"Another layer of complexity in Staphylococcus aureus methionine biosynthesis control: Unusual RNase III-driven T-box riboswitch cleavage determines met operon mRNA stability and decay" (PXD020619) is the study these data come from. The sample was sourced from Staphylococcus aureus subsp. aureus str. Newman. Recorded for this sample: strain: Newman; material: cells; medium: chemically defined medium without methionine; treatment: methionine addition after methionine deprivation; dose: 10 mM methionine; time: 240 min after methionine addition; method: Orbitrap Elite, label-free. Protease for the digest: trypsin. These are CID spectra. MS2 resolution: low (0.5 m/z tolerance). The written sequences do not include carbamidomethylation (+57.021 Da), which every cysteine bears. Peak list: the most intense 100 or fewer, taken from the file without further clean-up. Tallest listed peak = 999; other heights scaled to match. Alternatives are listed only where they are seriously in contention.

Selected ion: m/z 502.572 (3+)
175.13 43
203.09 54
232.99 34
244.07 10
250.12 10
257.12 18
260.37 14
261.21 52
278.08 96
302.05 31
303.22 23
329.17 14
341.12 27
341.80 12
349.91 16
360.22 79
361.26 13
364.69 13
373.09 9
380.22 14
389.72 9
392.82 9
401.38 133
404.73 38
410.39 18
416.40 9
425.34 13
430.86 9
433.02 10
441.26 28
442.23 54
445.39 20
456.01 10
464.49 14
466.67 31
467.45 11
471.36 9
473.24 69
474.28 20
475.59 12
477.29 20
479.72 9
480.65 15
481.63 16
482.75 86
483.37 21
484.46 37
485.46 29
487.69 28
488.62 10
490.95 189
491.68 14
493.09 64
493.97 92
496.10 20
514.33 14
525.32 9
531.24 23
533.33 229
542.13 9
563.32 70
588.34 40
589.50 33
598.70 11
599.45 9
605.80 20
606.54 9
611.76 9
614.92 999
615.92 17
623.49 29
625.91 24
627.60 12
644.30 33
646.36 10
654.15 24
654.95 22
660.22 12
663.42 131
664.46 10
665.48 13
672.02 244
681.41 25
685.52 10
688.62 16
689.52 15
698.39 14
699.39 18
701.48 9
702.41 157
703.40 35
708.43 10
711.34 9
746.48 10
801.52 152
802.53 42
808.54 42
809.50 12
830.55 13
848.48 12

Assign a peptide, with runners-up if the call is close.
* YNYTRPSFSENK - high

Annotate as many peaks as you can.
y7+ at 808.54, y8++ +R at 482.75, y9++ +T at 533.33, y10++ +Y at 614.92, y11++ +N at 672.02, b2+ +YN at 278.08, b3+ +Y at 441.26, b10++ at 623.49, b5-NH3+ at 681.41, y7+ iso1 at 809.50

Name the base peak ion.
Ion y10++ is the peak at m/z 614.92: the last 10 residues (YTRPSFSENK), charge 2+.

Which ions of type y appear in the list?
y7, y8, y9, y10 and y11.

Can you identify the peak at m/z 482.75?
Ion: y8++. m/z: 482.75. Corresponds to the last 8 residues (RPSFSENK), charge 2+.